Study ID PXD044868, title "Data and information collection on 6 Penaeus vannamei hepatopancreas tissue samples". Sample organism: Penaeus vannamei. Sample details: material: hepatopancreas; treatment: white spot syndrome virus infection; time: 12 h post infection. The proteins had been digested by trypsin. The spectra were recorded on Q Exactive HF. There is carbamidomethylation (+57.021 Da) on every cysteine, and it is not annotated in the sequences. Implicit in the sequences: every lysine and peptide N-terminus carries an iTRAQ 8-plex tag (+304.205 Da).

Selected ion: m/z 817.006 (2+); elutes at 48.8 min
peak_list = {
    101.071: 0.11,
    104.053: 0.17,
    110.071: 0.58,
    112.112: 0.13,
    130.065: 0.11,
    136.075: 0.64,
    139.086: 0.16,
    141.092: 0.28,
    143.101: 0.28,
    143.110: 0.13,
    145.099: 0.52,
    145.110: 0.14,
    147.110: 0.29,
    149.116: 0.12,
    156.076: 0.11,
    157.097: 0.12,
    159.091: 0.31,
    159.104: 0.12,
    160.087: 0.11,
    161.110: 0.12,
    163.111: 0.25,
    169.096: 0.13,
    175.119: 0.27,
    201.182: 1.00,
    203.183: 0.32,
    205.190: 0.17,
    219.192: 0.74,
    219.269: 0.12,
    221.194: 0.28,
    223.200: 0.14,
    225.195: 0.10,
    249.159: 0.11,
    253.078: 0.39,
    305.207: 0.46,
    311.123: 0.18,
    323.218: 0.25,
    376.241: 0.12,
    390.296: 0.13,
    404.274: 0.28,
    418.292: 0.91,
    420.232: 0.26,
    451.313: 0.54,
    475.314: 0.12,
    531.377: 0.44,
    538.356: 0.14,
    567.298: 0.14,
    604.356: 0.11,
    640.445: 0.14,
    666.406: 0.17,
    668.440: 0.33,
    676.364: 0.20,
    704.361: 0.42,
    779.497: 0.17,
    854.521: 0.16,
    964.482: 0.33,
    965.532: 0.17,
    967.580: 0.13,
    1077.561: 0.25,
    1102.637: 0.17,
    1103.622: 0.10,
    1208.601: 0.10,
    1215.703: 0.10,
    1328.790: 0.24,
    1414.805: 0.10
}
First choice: LLHWIQSK (prob. 99%)
Formula: C63[13C]14H125N19[15N]2O17; Source protein: Putative filamin-A isoform X3 (C7M84_021887, A0A423U897); Organism: Penaeus vannamei
Ion assignments: 451.31 y1, 538.36 y2, 666.41 y3, 779.50 y4, 1102.64 y6, 1215.70 y7, 418.29 b1, 531.38 b2, 668.44 b3, 854.52 b4, 390.30 a1, 640.45 a3, 101.07 immonium Q, 110.07 immonium H, 159.09 immonium W